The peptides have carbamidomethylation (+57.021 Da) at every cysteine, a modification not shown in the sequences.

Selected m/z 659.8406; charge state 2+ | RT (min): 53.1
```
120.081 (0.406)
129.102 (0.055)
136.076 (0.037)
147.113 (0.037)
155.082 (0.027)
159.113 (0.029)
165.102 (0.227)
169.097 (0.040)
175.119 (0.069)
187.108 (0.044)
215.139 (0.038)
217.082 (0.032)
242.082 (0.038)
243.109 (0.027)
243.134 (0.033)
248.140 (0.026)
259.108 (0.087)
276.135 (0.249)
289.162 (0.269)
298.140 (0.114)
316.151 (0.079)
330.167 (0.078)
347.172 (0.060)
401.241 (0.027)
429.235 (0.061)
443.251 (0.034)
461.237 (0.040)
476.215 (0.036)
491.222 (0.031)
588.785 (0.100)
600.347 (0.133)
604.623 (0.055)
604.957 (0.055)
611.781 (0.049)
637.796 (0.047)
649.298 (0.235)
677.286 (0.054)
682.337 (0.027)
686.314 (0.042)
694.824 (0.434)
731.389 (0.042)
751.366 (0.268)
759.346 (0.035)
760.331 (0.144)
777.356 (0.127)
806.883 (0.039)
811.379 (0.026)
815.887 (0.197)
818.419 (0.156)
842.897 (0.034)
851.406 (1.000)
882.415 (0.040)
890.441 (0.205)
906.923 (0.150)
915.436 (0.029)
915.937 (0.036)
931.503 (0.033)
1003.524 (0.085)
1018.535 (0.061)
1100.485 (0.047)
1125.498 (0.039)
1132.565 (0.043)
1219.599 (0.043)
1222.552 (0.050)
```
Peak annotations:
- y1-H2O, 129.102
- y1, 147.113
- a2, 159.113
- b2-H2O, 169.097
- b2, 187.108
- b3-H2O, 298.140
- b3, 316.151
- int. SEL, 330.167
- a4, 401.241
- b4, 429.235
- int. SELL, 443.251
- y4, 461.237
- y6, 649.298
- y7-H2O, 759.346
- y7-NH3, 760.331
- y7, 777.356
- y8, 890.441
- y9, 1003.524
- y10, 1132.565
- y11, 1219.599
Candidate sequences:
#1 VSELLQGMDQAK (confidence 99%)
Molecular formula: C55H95N15O20S
Matched intensity: 24%
Backbone bonds with an ion: 8 of 11
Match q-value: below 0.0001
Precursor neutral mass: 1317.667 Da
Order not fixed by the main ion series: G7-M8, D9-A11
Another precursor seems to contribute: FQAEIPDRLTEGESDNR (3+), giving y1 175.119, b2 276.135, y2 289.162, b3 347.172, b4 476.215, y4 491.222, y6 677.286

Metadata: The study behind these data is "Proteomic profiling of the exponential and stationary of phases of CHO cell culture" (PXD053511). The sample material stems from Cricetulus griseus. Enzyme used for proteolysis: trypsin. Mass spectrometer: Orbitrap Eclipse. Fragmentation method: HCD.